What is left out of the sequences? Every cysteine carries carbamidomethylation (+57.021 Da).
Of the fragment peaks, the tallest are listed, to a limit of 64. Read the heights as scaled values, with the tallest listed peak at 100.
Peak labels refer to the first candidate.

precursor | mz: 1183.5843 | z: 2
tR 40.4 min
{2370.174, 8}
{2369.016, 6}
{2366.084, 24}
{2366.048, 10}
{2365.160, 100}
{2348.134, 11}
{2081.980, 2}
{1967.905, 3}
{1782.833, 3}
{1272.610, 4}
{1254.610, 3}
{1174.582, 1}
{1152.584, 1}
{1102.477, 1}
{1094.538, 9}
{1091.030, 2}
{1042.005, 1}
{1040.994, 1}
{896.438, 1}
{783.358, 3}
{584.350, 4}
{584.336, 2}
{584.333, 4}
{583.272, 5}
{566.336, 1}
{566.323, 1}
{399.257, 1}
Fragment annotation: 583.272 -> y5 | 783.358 -> y7 +AE | 896.438 -> y8 +L | 1094.538 -> y10 +PT | 1782.833 -> y17 | 1967.905 -> y19 +GQ | 1040.994 -> y20++ +L | 399.257 -> b4 | 584.336 -> b6 +GQ | 1272.610 -> b13 | 566.336 -> b6-H2O | 1254.610 -> b13-H2O | 1174.582 -> p-H2O++
Candidate: SVVLGQPNSM[+15.9949]GSVPTLAESYDAK (probable)
Molecular formula: C101H164N26O37S
Theoretical neutral mass: 2365.1471 Da
Backbone bonds with an ion: 7 of 22
From protein: arginine deiminase (D1631_01220, A0A3M7TCR7)
Position in protein: 14-36
Species: Chryseobacterium nematophagum

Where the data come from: The specimen is from Chryseobacterium nematophagum. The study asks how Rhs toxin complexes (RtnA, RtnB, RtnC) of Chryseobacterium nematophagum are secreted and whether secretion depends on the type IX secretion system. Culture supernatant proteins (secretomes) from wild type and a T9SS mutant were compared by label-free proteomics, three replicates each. Overnight culture supernatants were filtered and proteins precipitated with TCA, then digested with trypsin by FASP. Peptides were run by nanoLC on a C18 Aurora column coupled to a timsTOF HT in DDA-PASEF mode. Sample conditions: material: culture supernatant (secreted proteins); time: overnight culture; extract: TCA precipitation. enzyme=trypsin. Note that the instrument was timsTOF HT.